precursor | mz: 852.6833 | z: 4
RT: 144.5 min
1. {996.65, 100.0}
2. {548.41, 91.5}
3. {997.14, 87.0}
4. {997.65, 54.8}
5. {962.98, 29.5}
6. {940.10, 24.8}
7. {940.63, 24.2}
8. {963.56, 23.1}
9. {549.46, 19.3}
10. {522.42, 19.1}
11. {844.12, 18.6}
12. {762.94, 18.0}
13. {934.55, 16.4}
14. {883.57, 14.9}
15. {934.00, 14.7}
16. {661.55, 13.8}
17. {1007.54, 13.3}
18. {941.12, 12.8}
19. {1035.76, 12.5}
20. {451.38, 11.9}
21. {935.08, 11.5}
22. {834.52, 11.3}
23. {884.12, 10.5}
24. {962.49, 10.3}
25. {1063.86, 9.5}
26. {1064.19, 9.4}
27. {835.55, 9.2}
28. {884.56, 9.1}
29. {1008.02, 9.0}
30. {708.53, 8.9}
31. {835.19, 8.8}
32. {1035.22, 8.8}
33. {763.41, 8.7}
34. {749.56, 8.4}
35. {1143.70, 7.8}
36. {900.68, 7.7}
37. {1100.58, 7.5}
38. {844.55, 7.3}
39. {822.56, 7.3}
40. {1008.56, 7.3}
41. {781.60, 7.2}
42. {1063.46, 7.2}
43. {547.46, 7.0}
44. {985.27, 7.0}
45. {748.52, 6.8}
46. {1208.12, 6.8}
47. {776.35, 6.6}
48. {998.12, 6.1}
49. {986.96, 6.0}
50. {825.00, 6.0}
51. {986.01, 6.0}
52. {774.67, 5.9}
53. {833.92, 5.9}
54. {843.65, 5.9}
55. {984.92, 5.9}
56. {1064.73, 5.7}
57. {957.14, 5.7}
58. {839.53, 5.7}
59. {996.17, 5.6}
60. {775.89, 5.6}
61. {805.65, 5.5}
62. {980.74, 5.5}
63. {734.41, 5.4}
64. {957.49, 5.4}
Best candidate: [iTRAQ8plex]-SGPFGQIFRPDNFVFGQ[Deamidated]SGAGNNWAK[iTRAQ8plex]
Confidence: tentative, 40%
Alternatives: [iTRAQ8plex]-SGPFGQIFRPDNFVFGQSGAGNNWAK[iTRAQ8plex] selected as M+1 [doubtful, 30%]; [iTRAQ8plex]-SGPFGQIFRPDNFVFGQSGAGN[Deamidated]NWAK[iTRAQ8plex] [doubtful, 5%]; [iTRAQ8plex]-SGPFGQIFRPDN[Deamidated]FVFGQSGAGNNWAK[iTRAQ8plex] [doubtful, 5%]
Neutral mass: 3406.704 Da
Labelled peaks, assuming the first: 963.56 (a7), 522.42 (y2), 934.00 (b14++), 1007.54 (b15++), 451.38 (y1), 708.53 (y3), 1100.58 (b17++), 822.56 (y4), 1208.12 (b20++)

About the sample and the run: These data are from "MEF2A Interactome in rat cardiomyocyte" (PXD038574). The specimen is from Rattus norvegicus. Experimental condition: strain: Sprague Dawley; material: primary neonatal cardiomyocytes; treatment: anti-Flag immunoprecipitation; medium: DMEM/F12 with 10% fetal bovine serum; mixed conditions: 3 Flag-MEF2A transfected and 3 non-transfected control IPs. Digestion: trypsin. Data were collected with CID fragmentation on Orbitrap Fusion. Fragments were measured at unit resolution, so match them within 0.5 m/z.